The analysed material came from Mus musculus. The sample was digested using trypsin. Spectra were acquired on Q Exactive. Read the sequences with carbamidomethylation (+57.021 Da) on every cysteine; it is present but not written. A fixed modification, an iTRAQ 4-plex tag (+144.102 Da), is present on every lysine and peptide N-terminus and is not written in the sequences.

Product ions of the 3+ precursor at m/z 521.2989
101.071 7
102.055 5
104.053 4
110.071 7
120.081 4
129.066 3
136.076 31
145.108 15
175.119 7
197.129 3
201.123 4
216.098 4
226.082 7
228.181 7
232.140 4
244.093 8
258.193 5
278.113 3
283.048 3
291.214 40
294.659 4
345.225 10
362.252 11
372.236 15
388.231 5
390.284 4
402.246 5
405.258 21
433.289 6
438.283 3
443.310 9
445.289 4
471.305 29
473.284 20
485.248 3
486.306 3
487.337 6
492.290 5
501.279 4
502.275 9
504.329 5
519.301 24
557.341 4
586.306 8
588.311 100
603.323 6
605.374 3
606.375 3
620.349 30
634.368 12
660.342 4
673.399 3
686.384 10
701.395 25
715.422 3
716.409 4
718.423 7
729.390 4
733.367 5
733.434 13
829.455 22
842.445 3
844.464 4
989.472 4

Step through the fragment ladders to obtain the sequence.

The neutral mass calculated from the precursor m/z 521.2989 and charge 3+ is 1560.875 Da.

y series read C-terminus first; origin at water plus a proton (19.018):
y1 291.214: +272.196 = K(+144.10)
y2 405.258: +114.044 = N
y3 519.301: +114.043 = N
y4 620.349: +101.048 = T
y5 733.434: +113.085 = L/I
MH+ - last y ion: 828.45 = a gap, left open

b ions, from the N-terminus, starting at a proton (1.007):
b1 232.140: +231.133 = S with the terminal +144.10
b2 345.225: +113.085 = L/I
b3 473.284: +128.059 = Q
b4 588.311: +115.027 = D
b5 701.395: +113.084 = L/I
b6 829.455: +128.060 = Q

The matching peptide is SLQDLQLTNNK; 1560.872 Da is its calculated mass. Note that the steps do not separate L from I.

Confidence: very high
Assigned peaks:
291.21 → y1+
405.26 → y2+
519.30 → y3+
620.35 → y4+
733.43 → y5+
232.14 → b1+
345.23 → b2+
473.28 → b3+
588.31 → b4+
701.40 → b5+
829.46 → b6+
388.23 → y2-NH3+
502.28 → y3-NH3+
603.32 → y4-NH3+
715.42 → y5-H2O+
716.41 → y5-NH3+
844.46 → y6-NH3+
445.29 → a3+
673.40 → a5+
216.10 → int TN
244.09 → int QD
101.07 → immonium Q
145.11 → cleaved tag